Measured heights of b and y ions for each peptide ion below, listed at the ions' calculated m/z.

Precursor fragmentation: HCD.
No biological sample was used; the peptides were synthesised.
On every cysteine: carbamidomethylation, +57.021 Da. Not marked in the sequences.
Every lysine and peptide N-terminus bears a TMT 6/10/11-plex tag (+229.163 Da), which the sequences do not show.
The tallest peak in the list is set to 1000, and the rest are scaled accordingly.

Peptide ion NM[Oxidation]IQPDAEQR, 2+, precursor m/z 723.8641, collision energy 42
175.1190/440 y1
303.1775/780 y2
344.2131/470 b1
432.2201/50 y3
491.2485/140 b2
503.2572/1000 y4
604.3326/80 b3
618.2842/30 y5
715.3369/240 y6
732.3912/100 b4
843.3955/70 y7
944.4709/30 b6
956.4796/100 y8

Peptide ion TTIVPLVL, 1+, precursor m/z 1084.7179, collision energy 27
331.2179/20 b1
432.2656/40 b2
441.3072/40 y4
540.3755/20 y5
545.3496/250 b3
644.4180/1000 b4
741.4708/20 b5
854.5549/100 b6
953.6233/170 b7

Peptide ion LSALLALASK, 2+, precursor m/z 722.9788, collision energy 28
343.2543/660 b1
376.2757/300 y1
430.2863/310 b2
463.3078/610 y2
501.3234/530 b3
534.3448/620 y3
614.4075/710 b4
647.4290/460 y4
718.4661/1000 y5
727.4915/860 b5
798.5287/540 b6
831.5501/680 y6
911.6127/430 b7
944.6342/330 y7
982.6498/330 b8
1015.6713/170 y8
1069.6819/160 b9
1102.7034/470 y9

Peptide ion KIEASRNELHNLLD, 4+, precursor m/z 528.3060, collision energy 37
134.0448/30 y1
247.1288/70 y2
294.2177/30 b1(2+)
350.7597/20 b2(2+)
381.9132/10 b6(3+)
415.2810/50 b3(2+)
419.9275/20 b7(3+)
450.7996/10 b4(2+)
462.9417/380 b8(3+)
500.6364/530 b9(3+)
546.3227/1000 b10(3+)
572.3661/20 b6(2+)
584.3370/800 b11(3+)
622.0317/30 b12(3+)
629.3876/10 b7(2+)
693.9089/90 b8(2+)
750.4509/120 b9(2+)
818.9804/20 b10(2+)

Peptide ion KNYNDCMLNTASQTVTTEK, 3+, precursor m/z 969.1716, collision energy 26
376.2757/333 y1
505.3183/167 y2
547.3057/500 b5(2+)
606.3660/333 y3
692.8413/167 b7(2+)
707.4137/1000 y4
749.3834/667 b8(2+)
856.9286/500 b10(2+)
892.4472/1000 b11(2+)
907.5298/500 y6
935.9632/500 b12(2+)
999.9925/333 b13(2+)
1035.5884/167 y7
1050.5164/333 b14(2+)
1100.0505/333 b15(2+)
1122.6204/500 y8
1193.6575/167 y9

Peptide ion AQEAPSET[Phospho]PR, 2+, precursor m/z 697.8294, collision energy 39
175.1190/180 y1
272.1717/1000 y2
301.2073/130 b1
429.2659/130 b2
558.3085/290 b3
629.3456/370 b4
726.3984/20 b5
766.3131/10 y6
813.4304/50 b6
942.4730/70 b7

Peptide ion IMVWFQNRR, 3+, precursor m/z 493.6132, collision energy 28
166.1137/50 y2(2+)
175.1190/550 y1
287.1644/80 y4(2+)
343.2543/160 b1
360.6986/110 y5(2+)
453.7383/100 y6(2+)
474.2948/440 b2
503.2725/50 y7(2+)
568.7927/310 y8(2+)
573.3632/1000 b3
652.8604/370 b8(2+)
720.3900/60 y5
759.4425/420 b4
906.5109/80 b5

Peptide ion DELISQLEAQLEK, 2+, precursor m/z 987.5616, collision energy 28
345.1971/290 b1
376.2757/610 y1
474.2397/350 b2
505.3183/360 y2
587.3238/590 b3
618.4024/260 y3
700.4079/1000 b4
746.4610/290 y4
787.4399/330 b5
817.4981/560 y5
915.4985/390 b6
946.5406/490 y6
1028.5825/350 b7
1059.6248/300 y7
1157.6251/390 b8
1187.6833/210 y8
1228.6622/170 b9
1274.7153/810 y9
1356.7208/200 b10
1387.7994/330 y10
1469.8049/110 b11
1500.8834/110 y11
1598.8475/170 b12

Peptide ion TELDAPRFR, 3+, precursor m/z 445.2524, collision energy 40
175.1190/270 y1
239.6479/10 y3(2+)
288.1743/150 y4(2+)
322.1874/160 y2
323.6928/1000 y5(2+)
331.2179/170 b1
381.2063/30 y6(2+)
437.7483/50 y7(2+)
460.2605/650 b2
478.2885/10 y3
502.2696/40 y8(2+)
506.7849/10 b7(2+)
573.3445/190 b3
575.3412/50 y4
646.3784/70 y5
688.3715/550 b4
759.4086/30 b5
761.4053/30 y6
874.4894/20 y7
1003.5320/10 y8

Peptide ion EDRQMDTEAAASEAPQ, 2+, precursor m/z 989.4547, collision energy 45
147.0764/580 y1
244.1292/1000 y2
315.1663/30 y3
359.2128/90 b1
474.2397/230 b2
531.2409/80 y5
617.7822/450 b8(2+)
630.3409/90 b3
653.3008/290 b9(2+)
688.8193/140 b10(2+)
724.3379/50 b11(2+)
758.3994/20 b4
873.3948/10 y9
889.4399/20 b5
1004.4669/170 b6
1234.5571/40 b8
1305.5942/20 b9
1376.6313/20 b10

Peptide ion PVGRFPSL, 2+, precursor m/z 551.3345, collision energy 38
132.1019/145 y1
219.1339/203 y2
316.1867/594 y3
320.2106/1000 b4(2+)
393.7448/319 b5(2+)
426.2914/362 b2
442.2712/116 b6(2+)
463.2551/261 y4
483.3128/159 b3
485.7872/333 b7(2+)
639.4139/116 b4
676.3777/203 y6
775.4461/188 y7

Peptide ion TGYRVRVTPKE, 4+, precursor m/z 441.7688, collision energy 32
148.0604/379 y1
301.6892/161 y3(2+)
321.5293/161 b6(3+)
331.2179/57 b1
354.2055/207 b4(2+)
388.2393/345 b2
403.7397/57 b5(2+)
405.2574/218 y8(3+)
478.6190/115 y10(3+)
479.7978/57 y6(2+)
481.7903/80 b6(2+)
505.3183/655 y2
529.3320/299 y7(2+)
602.3711/1000 y3
630.3747/184 b9(2+)
703.4188/115 y4

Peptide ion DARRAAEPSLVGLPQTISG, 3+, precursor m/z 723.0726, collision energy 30
163.0713/90 y2
276.1554/30 y3
345.1971/30 b1
377.2031/20 y4
500.2803/60 b7(2+)
592.3227/10 b9(2+)
602.3144/70 y6
648.8647/30 b10(2+)
698.3989/180 b11(2+)
726.9097/260 b12(2+)
783.4517/1000 b13(2+)
831.9781/10 b14(2+)
896.0074/210 b15(2+)
946.5312/220 b16(2+)
1003.0732/40 b17(2+)

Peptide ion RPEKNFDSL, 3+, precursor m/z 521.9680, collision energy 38
132.1019/833 y1
193.6393/833 b1(2+)
219.1339/1000 y2
306.6870/500 b3(2+)
386.2713/333 b1
485.3159/167 b4(2+)
542.3374/167 b5(2+)
673.3851/667 b7(2+)